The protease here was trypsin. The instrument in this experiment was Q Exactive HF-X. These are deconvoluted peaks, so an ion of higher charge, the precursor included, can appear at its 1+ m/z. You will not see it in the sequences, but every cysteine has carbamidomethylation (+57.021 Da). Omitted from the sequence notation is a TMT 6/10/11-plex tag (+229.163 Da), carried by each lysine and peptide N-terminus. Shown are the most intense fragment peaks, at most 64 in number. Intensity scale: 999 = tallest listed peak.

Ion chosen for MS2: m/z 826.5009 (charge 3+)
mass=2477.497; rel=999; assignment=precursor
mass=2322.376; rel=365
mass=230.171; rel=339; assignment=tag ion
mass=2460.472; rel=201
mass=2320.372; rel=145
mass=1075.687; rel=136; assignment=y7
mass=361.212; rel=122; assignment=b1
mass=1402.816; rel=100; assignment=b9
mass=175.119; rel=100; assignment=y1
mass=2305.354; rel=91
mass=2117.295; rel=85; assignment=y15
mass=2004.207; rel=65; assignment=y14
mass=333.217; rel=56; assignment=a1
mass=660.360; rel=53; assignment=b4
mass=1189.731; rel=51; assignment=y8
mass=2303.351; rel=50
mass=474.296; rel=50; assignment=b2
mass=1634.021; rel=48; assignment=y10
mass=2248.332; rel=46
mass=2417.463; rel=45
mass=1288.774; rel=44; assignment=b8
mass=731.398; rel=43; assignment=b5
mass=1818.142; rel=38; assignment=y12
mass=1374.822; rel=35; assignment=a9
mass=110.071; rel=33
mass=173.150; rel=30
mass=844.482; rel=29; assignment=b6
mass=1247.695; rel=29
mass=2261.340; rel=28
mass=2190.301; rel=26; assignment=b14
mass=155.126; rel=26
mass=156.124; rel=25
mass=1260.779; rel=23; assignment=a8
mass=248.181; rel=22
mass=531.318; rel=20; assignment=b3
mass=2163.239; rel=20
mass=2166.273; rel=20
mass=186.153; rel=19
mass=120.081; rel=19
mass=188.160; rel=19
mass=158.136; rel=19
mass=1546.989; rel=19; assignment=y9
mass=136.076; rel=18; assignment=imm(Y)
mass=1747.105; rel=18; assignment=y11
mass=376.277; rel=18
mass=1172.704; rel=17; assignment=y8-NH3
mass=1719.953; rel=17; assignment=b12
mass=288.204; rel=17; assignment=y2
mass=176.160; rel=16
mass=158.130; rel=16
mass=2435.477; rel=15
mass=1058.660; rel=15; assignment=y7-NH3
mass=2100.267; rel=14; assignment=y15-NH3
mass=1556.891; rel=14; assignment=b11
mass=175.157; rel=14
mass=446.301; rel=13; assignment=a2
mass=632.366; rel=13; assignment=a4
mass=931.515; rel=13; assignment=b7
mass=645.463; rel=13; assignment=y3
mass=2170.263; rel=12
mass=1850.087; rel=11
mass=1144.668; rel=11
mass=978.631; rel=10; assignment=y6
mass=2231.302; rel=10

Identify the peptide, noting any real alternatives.
MLGEALSKNPGYIKLR (firm)

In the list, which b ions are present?
b1, b2, b3, b4, b5, b6, b7, b8, b9, b11, b12 and b14.

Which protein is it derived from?
Prohibitin-2 (PHB2, Q99623), residues 237 to 252.

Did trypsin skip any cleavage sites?
2 (after K8 and K14).